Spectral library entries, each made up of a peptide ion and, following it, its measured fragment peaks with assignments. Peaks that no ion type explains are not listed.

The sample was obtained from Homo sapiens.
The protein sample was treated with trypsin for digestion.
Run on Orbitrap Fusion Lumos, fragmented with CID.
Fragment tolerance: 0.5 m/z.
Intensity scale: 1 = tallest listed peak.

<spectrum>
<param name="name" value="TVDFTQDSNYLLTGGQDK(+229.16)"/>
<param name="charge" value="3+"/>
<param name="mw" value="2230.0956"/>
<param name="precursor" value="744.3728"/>
<MZ>376.22 417.68 491.29 586.33 619.34 642.85 676.36 692.38 699.46 834.43 885.11 928.51 947.43 1016.14 1171.49 1284.60 1397.66</MZ>
<y>0.905 0.653 0.953 0.300 0.375 0.537 0.774 0.300 0.679 1.000 0.266 0.452 0.278 0.232 0.404 0.342 0.275</y>
<ann>"y1" "y6++" "y2" "b10++" "y3" "b11++" "y4" "b6" "b12++" "y6" "y14++" "b17++" "y7" "y16++" "b10" "b11" "b12"</ann>
</spectrum>
Certainty: 99%

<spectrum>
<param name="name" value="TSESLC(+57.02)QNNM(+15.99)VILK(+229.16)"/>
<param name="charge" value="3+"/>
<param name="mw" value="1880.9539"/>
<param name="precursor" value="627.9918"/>
<MZ>376.30 377.28 489.31 490.35 518.29 539.02 584.41 591.39 602.41 641.01 683.27 697.62 806.30 1181.54 1280.59 1281.61</MZ>
<y>0.518 0.140 0.897 0.371 0.079 0.142 0.062 0.312 0.462 0.469 0.323 1.000 0.063 0.064 0.074 0.062</y>
<ann>"y1" "y1 isotope" "y2" "y2 isotope" "b5" "y7++" "y3-H2O" "b10++" "y3" "b11++" "y9++" "b12++" "b7" "b10" "b11" "b11 isotope"</ann>
</spectrum>
Certainty: 99%